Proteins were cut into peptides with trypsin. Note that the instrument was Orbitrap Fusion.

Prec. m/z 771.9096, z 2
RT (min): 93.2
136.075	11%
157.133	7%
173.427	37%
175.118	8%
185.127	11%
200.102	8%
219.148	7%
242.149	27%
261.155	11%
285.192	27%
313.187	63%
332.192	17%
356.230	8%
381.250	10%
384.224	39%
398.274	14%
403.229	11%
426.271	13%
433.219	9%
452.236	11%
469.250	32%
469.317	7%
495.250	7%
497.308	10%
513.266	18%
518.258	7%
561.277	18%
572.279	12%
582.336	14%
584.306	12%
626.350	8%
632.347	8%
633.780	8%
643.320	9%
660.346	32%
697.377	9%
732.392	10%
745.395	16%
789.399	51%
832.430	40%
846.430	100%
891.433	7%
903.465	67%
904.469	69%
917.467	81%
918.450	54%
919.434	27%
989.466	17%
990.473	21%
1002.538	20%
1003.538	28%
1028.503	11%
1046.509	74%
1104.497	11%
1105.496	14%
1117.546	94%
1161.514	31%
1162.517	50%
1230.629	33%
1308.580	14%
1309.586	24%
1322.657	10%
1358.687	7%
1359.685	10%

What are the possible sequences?
IAGALAEAGGTLDEVR
Conf.: almost certain

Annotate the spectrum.
157.133 a2
175.118 y1
185.127 b2
200.102 int. AGA
242.149 b3
285.192 a4
313.187 b4
398.274 a5
403.229 y3
426.271 b5
497.308 b6
518.258 y4
626.350 b7
732.392 y6
846.430 y8
917.467 y9
1028.503 y10-H2O
1046.509 y10
1117.546 y11
1230.629 y12
1358.687 y14
1359.685 y14 iso1

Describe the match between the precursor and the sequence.
m/z calculated: 771.9097. Resulting error: -0.2 ppm.

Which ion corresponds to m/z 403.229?
Peak at m/z 403.229, assigned y3: the last 3 residues (EVR), charge 1+.